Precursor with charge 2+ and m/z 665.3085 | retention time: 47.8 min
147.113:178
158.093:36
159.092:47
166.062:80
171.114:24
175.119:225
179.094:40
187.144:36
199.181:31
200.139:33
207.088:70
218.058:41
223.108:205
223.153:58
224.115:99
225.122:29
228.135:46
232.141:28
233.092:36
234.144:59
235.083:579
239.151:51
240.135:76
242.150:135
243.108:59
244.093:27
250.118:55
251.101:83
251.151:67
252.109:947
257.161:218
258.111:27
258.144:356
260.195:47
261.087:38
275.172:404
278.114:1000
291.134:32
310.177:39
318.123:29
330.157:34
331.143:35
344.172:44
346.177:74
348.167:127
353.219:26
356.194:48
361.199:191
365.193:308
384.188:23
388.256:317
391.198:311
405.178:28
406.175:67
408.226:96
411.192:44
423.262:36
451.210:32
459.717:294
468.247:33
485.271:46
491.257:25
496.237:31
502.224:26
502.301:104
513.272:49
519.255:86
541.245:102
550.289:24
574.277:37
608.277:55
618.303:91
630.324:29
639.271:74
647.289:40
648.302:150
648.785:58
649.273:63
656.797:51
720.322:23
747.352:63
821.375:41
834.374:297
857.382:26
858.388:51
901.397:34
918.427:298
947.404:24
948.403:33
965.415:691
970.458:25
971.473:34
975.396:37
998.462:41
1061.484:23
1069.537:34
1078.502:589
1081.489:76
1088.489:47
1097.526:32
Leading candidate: NHLMSEQEWR (confidence 90%)
Mods: none
Elemental formula: C56H84N18O18S
Precursor error: +7.0 ppm
Cleavages seen: 7 of 9
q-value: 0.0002
Measured neutral mass: 1328.602 Da
Order not shown by the fragments: S5-E6, Q7-E8
Explained peaks: b2 252.11, y7 965.42, y8 1078.50, b2-NH3 235.08, b3 365.19, y6 834.37, y1 175.12, y2 361.20, b3-NH3 348.17, a2 224.12, y4 618.30, y9++ 608.28, p-NH3++ 656.80, imm. W 159.09, y2-NH3 344.17, y1-NH3 158.09, b4 496.24, y7-H2O 947.40

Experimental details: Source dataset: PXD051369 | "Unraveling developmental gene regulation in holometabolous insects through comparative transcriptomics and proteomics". Species: Bombyx mori. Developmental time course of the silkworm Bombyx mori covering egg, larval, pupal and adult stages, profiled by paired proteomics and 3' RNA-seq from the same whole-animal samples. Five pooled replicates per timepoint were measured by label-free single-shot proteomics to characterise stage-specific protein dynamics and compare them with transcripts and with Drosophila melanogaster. Experimental condition: material: whole animal; time: egg, freshly laid (white); stage: egg. Proteins were subjected to digestion with trypsin. Run on Orbitrap Exploris 480, fragmented with HCD.